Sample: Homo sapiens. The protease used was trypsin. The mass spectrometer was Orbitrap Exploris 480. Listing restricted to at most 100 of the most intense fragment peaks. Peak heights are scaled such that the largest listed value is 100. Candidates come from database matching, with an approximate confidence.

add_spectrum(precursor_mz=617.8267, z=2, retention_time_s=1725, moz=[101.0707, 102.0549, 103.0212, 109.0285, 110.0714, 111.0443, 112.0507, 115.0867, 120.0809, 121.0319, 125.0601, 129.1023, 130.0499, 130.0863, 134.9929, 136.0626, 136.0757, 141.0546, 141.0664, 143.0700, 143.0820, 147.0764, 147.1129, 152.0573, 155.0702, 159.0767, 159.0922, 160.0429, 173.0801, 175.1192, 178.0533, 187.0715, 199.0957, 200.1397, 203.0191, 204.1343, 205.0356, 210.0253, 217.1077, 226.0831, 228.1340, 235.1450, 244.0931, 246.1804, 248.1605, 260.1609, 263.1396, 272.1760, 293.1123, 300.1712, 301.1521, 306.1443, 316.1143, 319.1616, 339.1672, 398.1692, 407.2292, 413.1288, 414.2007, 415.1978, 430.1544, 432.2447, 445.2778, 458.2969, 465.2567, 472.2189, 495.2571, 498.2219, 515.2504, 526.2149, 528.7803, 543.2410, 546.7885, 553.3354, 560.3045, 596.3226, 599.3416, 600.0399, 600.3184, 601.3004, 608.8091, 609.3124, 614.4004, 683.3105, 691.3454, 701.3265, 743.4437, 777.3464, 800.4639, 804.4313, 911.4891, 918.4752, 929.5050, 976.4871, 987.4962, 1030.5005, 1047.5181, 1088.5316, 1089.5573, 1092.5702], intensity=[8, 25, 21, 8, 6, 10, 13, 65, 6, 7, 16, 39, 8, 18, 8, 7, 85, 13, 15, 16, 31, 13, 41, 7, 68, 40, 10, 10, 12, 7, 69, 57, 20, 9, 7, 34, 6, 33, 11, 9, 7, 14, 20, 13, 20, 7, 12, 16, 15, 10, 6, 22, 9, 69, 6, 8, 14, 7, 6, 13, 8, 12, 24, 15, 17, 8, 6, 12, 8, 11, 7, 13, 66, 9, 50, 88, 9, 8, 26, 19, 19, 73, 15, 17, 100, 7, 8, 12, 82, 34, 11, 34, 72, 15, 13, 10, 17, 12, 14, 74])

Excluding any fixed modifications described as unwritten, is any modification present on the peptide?
Yes, it bears carbamylation on the N-terminus.

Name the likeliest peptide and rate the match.
[+43.0058]-VYEGERPLTK
Assignment confidence: 85%
Other candidates: another sequence or form - 15%

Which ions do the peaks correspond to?
mz,ion
136.0757,imm Y
800.4639,y7
1092.5702,y9
609.3124,precursor-17^2
929.5050,y8
546.7885,y9^2
115.0867,a1
147.1129,y1
129.1023,y1-18
143.0820,b1
102.0549,imm E
306.1443,b2
248.1605,y2
130.0863,y1-17
465.2567,y8^2
614.4004,y5
458.2969,y4
987.4962,b8
1088.5316,b9
777.3464,b6
911.4891,y8-18
316.1143,int(EGE)
472.2189,int(EGER)
743.4437,y6

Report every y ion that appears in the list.
y1, y2, y4, y5, y6, y7, y8 and y9.

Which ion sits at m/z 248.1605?
Assignment for m/z 248.1605: y2, i.e. the last 2 residues (TK), charge 1+.

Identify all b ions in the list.
b1, b2, b6, b8 and b9.